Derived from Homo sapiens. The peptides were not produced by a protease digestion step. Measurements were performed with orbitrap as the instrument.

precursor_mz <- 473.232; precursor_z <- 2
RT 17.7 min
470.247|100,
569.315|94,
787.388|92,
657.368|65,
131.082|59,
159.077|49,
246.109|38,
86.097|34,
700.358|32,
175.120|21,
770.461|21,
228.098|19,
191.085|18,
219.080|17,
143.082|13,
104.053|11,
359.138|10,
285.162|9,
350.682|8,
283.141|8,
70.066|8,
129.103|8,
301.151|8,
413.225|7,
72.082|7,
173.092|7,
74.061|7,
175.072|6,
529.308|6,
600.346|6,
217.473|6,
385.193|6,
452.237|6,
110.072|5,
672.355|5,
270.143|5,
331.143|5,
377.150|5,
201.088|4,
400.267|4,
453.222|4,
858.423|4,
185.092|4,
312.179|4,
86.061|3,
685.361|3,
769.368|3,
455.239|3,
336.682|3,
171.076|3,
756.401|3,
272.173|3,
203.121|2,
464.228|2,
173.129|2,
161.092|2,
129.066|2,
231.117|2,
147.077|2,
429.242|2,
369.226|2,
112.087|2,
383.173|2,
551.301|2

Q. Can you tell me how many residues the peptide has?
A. It has 9 residues.

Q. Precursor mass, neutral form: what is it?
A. Subtract 1.00728 from the m/z and multiply the result by 2: 944.449 Da.

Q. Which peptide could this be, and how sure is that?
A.
1) SASMVGTHR (very high)

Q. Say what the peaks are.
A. 72.082 [imm. V], 74.061 [imm. T], 104.053 [imm. M], 110.072 [imm. H], 112.087 [imm. R-NH3], 131.082 [a(2)], 159.077 [b(2)], 175.120 [y(1)], 191.085 [internal SM-CO], 203.121 [internal MV-CO], 219.080 [internal SM], 228.098 [b(3)-H2O], 231.117 [internal MV], 246.109 [b(3)], 285.162 [y(5)++], 312.179 [y(2)], 350.682 [y(6)++], 359.138 [b(4)-H2O], 377.150 [b(4)], 385.193 [y(7)-H2O++], 413.225 [y(3)], 452.237 [y(4)-H2O], 453.222 [y(4)-NH3], 464.228 [parent-H2O++], 470.247 [y(4)], 551.301 [y(5)-H2O], 569.315 [y(5)], 700.358 [y(6)], 787.388 [y(7)], 858.423 [y(8)]